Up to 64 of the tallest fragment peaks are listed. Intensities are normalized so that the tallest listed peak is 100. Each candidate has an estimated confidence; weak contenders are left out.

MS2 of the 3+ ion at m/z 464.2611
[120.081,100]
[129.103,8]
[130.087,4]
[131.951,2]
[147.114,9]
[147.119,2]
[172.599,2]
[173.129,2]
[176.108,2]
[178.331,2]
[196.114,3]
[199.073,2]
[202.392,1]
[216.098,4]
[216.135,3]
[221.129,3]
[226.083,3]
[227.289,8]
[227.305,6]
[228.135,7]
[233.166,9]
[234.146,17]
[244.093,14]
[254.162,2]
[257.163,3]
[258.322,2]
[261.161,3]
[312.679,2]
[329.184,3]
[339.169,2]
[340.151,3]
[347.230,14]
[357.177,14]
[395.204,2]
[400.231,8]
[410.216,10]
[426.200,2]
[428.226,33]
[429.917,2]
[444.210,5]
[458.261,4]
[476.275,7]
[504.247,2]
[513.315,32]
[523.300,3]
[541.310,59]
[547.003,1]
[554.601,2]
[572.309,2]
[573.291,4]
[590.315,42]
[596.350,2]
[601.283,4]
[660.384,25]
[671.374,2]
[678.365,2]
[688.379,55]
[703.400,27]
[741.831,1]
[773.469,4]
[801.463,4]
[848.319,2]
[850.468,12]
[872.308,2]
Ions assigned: imm. F 120.081, y1-H2O 129.103, y1-NH3 130.087, y1 147.114, int. NE-CO 216.098, y2-H2O 216.135, int. NE-H2O 226.083, int. IN 228.135, int. LF-CO 233.166, y2 234.146, int. NE 244.093, b2 254.162, int. LF 261.161, int. INE-H2O 339.169, y3 347.230, int. INE 357.177, a4 400.231, b4-H2O 410.216, b4 428.226, int. NELS 444.210, b8++ 458.261, y4 476.275, int. FINE 504.247, a5 513.315, b5-H2O 523.300, b5 541.310, y5-H2O 572.309, y5-NH3 573.291, y5 590.315, a6 660.384, b6 688.379, y6 703.400, a7 773.469, b7 801.463, y7 850.468
Possible identities:
- RPSSLFINELSK - very high
Monoisotopic mass: 1389.7616 Da
Precursor mass error: -0.1 ppm
Intensity explained: 89%
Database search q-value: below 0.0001
Precursor neutral mass: 1389.761 Da
Stretches of unproven order: R1-P2

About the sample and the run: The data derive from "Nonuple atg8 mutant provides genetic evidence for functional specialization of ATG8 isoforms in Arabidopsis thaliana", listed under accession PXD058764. Source organism: Arabidopsis thaliana. Sample conditions: strain: Col-0; material: seedlings, 7-day-old; extract: streptavidin pull-down of biotinylated proteins, on-bead trypsin digest. Proteolysis: trypsin. Which instrument and fragmentation? Orbitrap Exploris 480 and HCD.